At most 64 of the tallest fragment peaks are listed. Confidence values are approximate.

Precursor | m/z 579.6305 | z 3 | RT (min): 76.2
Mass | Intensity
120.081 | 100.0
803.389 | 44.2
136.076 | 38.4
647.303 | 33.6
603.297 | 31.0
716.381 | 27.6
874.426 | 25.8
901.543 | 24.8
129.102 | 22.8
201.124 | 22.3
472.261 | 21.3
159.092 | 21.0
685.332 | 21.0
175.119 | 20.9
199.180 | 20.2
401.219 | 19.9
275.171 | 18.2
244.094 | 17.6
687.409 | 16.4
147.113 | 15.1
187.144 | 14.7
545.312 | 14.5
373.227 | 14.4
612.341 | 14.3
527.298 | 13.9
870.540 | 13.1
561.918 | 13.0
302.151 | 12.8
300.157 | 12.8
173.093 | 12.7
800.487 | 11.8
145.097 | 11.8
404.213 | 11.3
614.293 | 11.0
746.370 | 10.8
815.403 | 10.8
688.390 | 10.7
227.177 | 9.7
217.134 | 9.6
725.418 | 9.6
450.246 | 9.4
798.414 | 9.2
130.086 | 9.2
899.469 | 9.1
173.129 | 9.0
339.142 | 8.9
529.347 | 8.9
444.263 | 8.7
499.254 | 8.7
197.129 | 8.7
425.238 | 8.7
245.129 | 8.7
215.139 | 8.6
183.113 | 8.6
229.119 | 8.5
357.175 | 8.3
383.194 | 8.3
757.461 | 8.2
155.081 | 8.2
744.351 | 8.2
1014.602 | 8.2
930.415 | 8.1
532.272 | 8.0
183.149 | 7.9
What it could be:
  PFGVAMLFAGVDQEGAK (prob. 0.99)
Monoisotopic mass: 1735.8603 Da | Precursor error: +5.4 ppm | Cleavages seen: 14 of 16 | Order not shown by the fragments: P1-F2, G15-A16
Labelled peaks:
mz,ion
120.081,immonium F
803.389,y8+
647.303,y6+
603.297,b6+
716.381,b7+
874.426,y9+
129.102,y1-H2O+
201.124,y2-NH3+
472.261,b5+
401.219,b4+
275.171,y3+
244.094,DQ internal
147.113,y1+
373.227,a4+
302.151,b3+
404.213,y4+
746.370,y7+
688.390,a7+
217.134,a2+
130.086,y1-NH3+
444.263,a5+
245.129,b2+
532.272,y5+

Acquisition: The protease used was trypsin. The technique used to fragment the peptides was HCD.